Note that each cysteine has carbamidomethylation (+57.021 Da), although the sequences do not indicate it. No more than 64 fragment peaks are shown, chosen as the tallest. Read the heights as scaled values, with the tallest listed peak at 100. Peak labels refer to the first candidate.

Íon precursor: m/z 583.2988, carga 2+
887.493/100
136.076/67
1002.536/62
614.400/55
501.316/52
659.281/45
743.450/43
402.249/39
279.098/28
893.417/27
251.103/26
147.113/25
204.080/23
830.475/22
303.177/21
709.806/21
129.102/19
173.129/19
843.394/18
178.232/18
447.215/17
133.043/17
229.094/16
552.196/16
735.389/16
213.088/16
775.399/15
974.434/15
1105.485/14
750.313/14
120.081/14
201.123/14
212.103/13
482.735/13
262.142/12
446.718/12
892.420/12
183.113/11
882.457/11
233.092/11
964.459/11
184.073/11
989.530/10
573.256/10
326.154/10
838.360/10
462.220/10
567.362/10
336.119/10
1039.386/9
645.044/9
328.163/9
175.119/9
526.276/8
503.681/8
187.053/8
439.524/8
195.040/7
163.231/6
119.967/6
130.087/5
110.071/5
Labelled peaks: 175.119 -> y1 +R | 303.177 -> y3 +AG | 402.249 -> y4 +V | 501.316 -> y5 +V | 614.400 -> y6 +I | 743.450 -> y7 +E | 830.475 -> y8 +S | 887.493 -> y9 +G | 1002.536 -> y10 +D | 279.098 -> b2 +YD | 336.119 -> b3 +G | 552.196 -> b5 +SE | 251.103 -> a2 | 136.076 -> imm. Y
Peptide matches:
#1 YDGSEIVVAGR - 0.99
Formula: C50H80N14O18
Theoretical neutral mass: 1164.5775 Da
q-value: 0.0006
Residues the ladder does not order: A9-G10

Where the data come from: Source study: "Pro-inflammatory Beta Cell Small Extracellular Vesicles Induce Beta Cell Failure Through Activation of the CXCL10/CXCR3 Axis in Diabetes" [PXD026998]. Sampled organism(s): Mus musculus. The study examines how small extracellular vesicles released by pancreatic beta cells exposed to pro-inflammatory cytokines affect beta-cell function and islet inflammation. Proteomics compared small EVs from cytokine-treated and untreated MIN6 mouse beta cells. Recorded for this sample: strain: MIN6; material: small extracellular vesicles from beta cells; treatment: pro-inflammatory cytokines. enzyme=trypsin. Fragmentation was carried out by HCD, with Orbitrap Fusion Lumos as the instrument.